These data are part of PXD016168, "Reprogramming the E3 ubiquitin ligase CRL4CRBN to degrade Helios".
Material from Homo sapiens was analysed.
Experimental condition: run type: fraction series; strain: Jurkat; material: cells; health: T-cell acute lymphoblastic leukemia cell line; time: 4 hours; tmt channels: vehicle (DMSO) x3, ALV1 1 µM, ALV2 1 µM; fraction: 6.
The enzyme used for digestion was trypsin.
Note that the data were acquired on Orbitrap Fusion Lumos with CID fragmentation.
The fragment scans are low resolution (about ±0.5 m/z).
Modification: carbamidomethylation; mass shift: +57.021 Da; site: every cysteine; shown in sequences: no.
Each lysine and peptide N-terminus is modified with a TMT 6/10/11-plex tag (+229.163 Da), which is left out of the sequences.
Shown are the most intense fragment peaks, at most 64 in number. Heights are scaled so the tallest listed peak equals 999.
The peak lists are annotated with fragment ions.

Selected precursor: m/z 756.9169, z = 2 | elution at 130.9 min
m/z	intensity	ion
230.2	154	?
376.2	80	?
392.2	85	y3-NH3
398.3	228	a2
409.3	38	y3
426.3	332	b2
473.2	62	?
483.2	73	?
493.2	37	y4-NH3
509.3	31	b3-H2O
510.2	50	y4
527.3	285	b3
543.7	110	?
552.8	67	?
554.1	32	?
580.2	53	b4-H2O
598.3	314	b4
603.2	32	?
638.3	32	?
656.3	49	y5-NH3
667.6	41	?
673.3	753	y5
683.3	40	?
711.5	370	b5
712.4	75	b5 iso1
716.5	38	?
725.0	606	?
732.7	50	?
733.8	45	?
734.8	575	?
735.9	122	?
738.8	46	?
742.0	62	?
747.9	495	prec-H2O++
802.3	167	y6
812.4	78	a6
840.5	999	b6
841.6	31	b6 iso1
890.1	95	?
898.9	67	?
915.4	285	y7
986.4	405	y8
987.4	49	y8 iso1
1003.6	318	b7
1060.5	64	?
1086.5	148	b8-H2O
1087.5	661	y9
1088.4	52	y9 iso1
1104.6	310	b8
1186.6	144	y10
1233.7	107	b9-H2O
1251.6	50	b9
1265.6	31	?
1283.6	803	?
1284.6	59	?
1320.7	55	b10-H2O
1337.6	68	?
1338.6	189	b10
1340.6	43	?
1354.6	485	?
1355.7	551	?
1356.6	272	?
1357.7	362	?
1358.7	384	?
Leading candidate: PVTALEYTFSR
Confidence in the match: 99%
Precursor error: +0.4 ppm; Share of listed intensity explained: 57%; Bonds covered: 10 of 10; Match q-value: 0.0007; From protein: Sodium/potassium-transporting ATPase subunit beta-3 (ATP1B3, P54709); Protein positions: 87-97; Organism: Homo sapiens; Order not fixed by the main ion series: none